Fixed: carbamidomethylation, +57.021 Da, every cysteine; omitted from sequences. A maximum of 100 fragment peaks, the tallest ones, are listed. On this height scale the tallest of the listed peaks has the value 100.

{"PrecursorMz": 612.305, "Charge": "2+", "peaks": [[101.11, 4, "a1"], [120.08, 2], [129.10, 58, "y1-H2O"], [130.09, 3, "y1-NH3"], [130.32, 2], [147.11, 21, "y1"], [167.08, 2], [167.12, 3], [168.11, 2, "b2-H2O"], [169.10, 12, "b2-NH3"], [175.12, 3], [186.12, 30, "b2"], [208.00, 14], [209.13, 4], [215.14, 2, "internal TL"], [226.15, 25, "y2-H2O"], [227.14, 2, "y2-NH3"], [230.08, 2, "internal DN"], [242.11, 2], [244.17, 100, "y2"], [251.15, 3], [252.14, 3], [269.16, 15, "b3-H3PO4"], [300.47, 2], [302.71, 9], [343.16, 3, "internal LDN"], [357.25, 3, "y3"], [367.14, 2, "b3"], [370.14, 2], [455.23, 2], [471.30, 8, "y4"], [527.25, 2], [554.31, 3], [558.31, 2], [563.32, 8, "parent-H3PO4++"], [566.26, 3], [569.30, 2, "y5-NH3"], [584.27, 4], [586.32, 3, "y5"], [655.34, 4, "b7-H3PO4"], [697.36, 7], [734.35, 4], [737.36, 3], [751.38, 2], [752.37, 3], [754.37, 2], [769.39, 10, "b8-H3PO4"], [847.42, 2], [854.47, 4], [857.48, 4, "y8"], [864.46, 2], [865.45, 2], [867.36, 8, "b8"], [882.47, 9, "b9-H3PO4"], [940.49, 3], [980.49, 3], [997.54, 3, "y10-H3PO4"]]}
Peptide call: KGT(ph)GTLDNLPK (prob. 0.99)
Chemical formula: C49H87N14O20P
Matched intensity: 77%
Cleavages seen: 7 of 10
From protein: Phosphotransferase (emp-1, V5IP98)
Residues: 13-23

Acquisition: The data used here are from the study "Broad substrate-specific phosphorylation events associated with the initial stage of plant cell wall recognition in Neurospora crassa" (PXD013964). The sample under study is from Neurospora crassa. Enzyme: trypsin. Tandem mass spectra were obtained on Q Exactive.